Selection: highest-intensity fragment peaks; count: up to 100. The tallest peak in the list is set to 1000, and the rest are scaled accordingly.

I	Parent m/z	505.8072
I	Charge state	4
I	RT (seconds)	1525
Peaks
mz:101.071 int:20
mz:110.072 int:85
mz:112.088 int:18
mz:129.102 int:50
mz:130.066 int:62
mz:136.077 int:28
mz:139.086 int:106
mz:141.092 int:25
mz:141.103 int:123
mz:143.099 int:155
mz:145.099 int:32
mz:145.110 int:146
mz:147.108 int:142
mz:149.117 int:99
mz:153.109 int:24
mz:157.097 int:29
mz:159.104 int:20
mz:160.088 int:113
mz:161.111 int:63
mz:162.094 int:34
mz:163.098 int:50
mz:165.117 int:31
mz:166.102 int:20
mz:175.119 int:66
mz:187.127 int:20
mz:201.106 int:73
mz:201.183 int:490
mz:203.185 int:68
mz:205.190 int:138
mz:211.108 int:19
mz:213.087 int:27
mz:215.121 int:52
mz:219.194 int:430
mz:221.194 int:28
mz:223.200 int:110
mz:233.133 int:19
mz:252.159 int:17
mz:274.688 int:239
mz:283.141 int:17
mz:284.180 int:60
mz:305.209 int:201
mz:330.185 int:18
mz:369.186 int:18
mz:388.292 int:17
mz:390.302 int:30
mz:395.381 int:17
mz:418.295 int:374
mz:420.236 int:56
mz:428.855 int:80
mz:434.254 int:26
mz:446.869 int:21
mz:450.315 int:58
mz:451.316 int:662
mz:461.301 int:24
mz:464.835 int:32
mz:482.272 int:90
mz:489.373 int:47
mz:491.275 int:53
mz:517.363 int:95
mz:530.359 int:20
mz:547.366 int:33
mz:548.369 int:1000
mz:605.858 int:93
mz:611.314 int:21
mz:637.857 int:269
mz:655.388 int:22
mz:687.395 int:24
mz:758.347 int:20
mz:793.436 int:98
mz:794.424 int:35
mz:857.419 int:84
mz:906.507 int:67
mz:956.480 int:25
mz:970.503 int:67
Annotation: 451.32 -> y1 +K(itraq8); 548.37 -> y2 +P; 274.69 -> y2²⁺; 418.30 -> b1 +(itraq8)-I; 517.36 -> b2 +V; 793.44 -> b4 +M(ox)E; 637.86 -> b8²⁺; 687.40 -> b9²⁺ +V; 530.36 -> y2-H2O; 390.30 -> a1; 489.37 -> a2; 369.19 -> internal-RPD; 482.27 -> internal-LRPD; 112.09 -> imm(R-NH3); 305.21 -> tag ion
Best hit: (itraq8)-IVM(ox)ELRPDVVPK(itraq8)
Est. probability: 99%
Molecular formula: C77[13C]14H158N22[15N]2O24S | Calculated monoisotopic mass: 2019.2012 Da | Error: -0.7 ppm | Explained intensity: 45% | Bonds covered: 7 of 11 | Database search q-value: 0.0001 | Species: Acanthochromis polyacanthus | Residues whose order the peaks leave open: M3-E4, L5-D8

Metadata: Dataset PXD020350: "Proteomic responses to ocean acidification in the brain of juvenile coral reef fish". Material from Acanthochromis polyacanthus was analysed. Digestion of the proteins employed trypsin. MS instrument: Q Exactive HF.